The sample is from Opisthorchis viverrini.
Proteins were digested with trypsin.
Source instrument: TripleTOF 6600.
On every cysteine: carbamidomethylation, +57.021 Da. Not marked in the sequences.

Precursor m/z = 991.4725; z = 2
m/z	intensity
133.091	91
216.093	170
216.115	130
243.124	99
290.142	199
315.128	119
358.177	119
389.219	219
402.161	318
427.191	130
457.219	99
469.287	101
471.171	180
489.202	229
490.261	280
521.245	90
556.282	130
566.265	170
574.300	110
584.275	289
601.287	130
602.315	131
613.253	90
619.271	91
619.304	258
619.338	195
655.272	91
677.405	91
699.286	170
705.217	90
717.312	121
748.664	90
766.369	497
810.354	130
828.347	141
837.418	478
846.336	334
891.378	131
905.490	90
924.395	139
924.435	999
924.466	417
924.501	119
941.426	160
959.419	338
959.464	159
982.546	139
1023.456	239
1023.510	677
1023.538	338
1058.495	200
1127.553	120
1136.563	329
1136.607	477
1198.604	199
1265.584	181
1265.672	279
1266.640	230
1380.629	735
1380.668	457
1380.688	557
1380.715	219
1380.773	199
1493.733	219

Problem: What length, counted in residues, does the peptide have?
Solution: The peptide is 19 residues long.

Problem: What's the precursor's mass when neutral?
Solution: Neutral mass: 1980.930 Da; formula: (m/z − 1.00728) × 2.

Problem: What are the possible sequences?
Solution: {"SGAADSIDELVSAFETVDR": 0.99}

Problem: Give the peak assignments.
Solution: y8 at 924.435; y9 at 1023.510; y6 at 766.369; y7 at 837.418; y10 at 1136.607; y12 at 1380.668; b10 at 959.419; b9 at 846.336; b5 at 402.161; b7-H2O at 584.275; y4 at 490.261; y5 at 619.304; b6 at 489.202; y3 at 389.219; y13 at 1493.733; b11 at 1058.495; y2 at 290.142; b8-H2O at 699.286; b10-H2O at 941.426; b9-H2O at 828.347; y5-H2O at 601.287; b8 at 717.312; int(GAAD) at 315.128

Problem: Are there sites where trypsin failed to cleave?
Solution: There are none.

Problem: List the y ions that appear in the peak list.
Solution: y2, y3, y4, y5, y6, y7, y8, y9, y10, y12 and y13.